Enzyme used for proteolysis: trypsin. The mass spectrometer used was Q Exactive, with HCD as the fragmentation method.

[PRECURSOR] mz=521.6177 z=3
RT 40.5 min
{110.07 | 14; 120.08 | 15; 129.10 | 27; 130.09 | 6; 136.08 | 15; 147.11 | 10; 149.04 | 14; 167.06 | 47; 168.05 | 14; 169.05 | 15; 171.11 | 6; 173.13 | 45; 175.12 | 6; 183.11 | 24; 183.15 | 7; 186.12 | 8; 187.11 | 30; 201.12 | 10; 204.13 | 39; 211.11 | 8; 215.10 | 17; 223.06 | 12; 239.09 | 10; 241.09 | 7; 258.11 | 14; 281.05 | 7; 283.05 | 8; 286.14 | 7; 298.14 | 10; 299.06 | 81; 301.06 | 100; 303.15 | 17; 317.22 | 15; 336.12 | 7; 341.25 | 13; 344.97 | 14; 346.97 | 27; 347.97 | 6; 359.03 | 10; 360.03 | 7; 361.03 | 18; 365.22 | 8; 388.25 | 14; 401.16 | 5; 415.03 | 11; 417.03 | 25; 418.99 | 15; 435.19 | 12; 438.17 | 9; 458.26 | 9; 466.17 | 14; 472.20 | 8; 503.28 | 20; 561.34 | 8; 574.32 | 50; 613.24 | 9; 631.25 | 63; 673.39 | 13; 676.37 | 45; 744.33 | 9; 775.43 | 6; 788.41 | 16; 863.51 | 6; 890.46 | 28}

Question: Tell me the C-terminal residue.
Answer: K, that is, lysine.

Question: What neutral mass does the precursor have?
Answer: Neutral mass: 1561.831 Da; formula: (m/z − 1.00728) × 3.

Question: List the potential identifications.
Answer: KLVGYDVDVADAIGK [99%]

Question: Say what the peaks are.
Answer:
574.32	y6
676.37	b6
204.13	y2
187.11	y2-NH3
890.46	b8
129.10	y1-H2O
503.28	y5
788.41	y8
317.22	y3
136.08	immonium Y
388.25	y4
258.11	ADA internal
341.25	b3
673.39	y7
435.19	VGYD internal
147.11	y1
561.34	b5
186.12	y2-H2O
286.14	DVA internal
336.12	GYD internal
775.43	b7
130.09	y1-NH3
401.16	DVAD internal

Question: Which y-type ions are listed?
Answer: y1, y2, y3, y4, y5, y6, y7 and y8.

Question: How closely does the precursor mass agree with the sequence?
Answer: The m/z should be 521.6190 in theory, so the error is -2.5 ppm.

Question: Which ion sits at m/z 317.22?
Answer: m/z 317.22 represents y3, namely the last 3 residues (IGK), charge 1+.

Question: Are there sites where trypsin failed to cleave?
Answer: The number of missed sites is 1: after K1.